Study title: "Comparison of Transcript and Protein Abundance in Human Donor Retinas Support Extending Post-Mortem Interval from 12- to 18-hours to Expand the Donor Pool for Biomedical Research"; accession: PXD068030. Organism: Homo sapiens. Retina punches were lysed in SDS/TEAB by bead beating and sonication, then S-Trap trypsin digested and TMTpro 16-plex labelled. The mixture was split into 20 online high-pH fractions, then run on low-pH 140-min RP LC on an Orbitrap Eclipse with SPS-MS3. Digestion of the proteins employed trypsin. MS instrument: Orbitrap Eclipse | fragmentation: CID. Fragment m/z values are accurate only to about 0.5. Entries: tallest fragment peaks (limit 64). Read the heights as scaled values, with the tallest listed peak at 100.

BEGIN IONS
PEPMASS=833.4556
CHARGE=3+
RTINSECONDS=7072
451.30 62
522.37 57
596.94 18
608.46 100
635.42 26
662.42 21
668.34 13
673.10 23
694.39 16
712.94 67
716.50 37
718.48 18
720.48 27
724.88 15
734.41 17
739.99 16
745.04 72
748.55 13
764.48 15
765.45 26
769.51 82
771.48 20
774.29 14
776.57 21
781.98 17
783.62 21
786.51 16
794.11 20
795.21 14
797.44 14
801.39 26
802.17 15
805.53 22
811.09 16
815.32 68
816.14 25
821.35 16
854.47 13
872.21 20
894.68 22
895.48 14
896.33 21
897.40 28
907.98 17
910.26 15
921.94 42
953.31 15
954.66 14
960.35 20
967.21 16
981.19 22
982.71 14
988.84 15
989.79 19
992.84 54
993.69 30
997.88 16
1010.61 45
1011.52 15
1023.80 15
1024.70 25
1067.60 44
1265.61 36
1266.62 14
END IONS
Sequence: [+42.0106]-AVAVAMAGALIGSEPGPAEELAK[+304.2071]
P(correct): 0.99
Monoisotopic mass: 2497.3423 Da
Precursor error: +1.1 ppm
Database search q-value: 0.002
Species: Homo sapiens
Observed mass: 2497.345 Da
Residues whose order the peaks leave open: A1-A7, G8-L10, S13-E14, P15-E19
Interpreted peaks:
m/z 451.30: y1+
m/z 522.37: y2+
m/z 608.46: y9++
m/z 635.42: y3+
m/z 716.50: y11++
m/z 745.04: y12++
m/z 764.48: y4+
m/z 801.39: y13++
m/z 897.40: b10+
m/z 921.94: y16++
m/z 1010.61: b11+
m/z 1011.52: b11+ isotope
m/z 1024.70: b22++
m/z 1067.60: b12+
m/z 1265.61: b14-H2O+
m/z 1266.62: b14-H2O+ isotope